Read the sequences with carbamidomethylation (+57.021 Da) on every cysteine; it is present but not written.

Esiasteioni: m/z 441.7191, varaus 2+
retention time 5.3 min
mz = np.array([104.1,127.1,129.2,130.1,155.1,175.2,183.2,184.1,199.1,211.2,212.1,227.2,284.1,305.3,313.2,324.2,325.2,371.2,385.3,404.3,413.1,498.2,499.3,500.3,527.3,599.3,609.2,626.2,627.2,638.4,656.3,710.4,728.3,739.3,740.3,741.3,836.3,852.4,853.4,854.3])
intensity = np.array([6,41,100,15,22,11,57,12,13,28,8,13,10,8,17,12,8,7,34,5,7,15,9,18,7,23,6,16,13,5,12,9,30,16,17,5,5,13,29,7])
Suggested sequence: EPGDTVHK
Assignment confidence: 85%
Also possible: none of these (15%)
Mods: none; Chemical formula: C37H59N11O14; Calculated mass: 881.4243 Da; Mass error: -0.7 ppm; Intensity explained: 29%; Cleavages seen: 2 of 7; Observed mass: 881.424 Da
Assignments:
  129.2 y(1)-H2O
  199.1 a(2)
  227.2 b(2)
  284.1 b(3) or y(2)
  371.2 a(4)
  500.3 b(5)
  599.3 y(5) or b(6)
  638.4 y(6)-H2O
  656.3 y(6)

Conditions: Cleavage enzyme: trypsin. Instrument = Orbitrap Fusion Lumos. Fragments were measured at unit resolution, so match them within 0.5 m/z.